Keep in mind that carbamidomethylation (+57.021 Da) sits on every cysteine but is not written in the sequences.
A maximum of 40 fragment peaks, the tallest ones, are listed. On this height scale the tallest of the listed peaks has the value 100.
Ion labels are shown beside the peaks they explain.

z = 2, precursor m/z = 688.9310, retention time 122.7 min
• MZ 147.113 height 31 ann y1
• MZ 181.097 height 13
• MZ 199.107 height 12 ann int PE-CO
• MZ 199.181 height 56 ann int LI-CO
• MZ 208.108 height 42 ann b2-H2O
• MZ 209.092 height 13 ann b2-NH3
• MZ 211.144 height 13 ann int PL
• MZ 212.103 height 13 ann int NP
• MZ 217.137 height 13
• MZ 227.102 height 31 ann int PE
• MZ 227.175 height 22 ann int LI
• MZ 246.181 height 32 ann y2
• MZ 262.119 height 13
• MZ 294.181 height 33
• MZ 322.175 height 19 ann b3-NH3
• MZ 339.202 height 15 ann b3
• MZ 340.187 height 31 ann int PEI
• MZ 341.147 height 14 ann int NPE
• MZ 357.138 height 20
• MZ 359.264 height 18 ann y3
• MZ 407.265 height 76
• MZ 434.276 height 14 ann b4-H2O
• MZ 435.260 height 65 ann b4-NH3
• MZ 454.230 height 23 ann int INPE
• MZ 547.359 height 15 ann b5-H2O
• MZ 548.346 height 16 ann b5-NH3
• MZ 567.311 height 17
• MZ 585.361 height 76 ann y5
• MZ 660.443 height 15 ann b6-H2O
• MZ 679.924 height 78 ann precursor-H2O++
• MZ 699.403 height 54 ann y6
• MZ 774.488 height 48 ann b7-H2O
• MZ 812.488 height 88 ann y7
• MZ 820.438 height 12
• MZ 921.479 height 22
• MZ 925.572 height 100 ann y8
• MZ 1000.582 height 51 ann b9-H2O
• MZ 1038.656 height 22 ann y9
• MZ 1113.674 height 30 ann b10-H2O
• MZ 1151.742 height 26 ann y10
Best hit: QPLILINPEIVK
Estimated confidence: 99%
Modifications: none; Elemental formula: C65H113N15O17; Calculated monoisotopic mass: 1375.8439 Da; Mass error: +2.6 ppm; Bond coverage: 9 of 11; Taxon: Bdellovibrio bacteriovorus; Precursor neutral mass: 1375.847 Da; Order not fixed by the main ion series: Q1-P2, P8-E9

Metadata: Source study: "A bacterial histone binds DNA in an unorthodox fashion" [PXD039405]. Sample conditions: organism: Bdellovibrio bacteriovorus; material: cells; extract: whole cell extract; method: Q Exactive, HCD, 120 min gradient. Proteins were cut into peptides with trypsin. Fragmentation = HCD.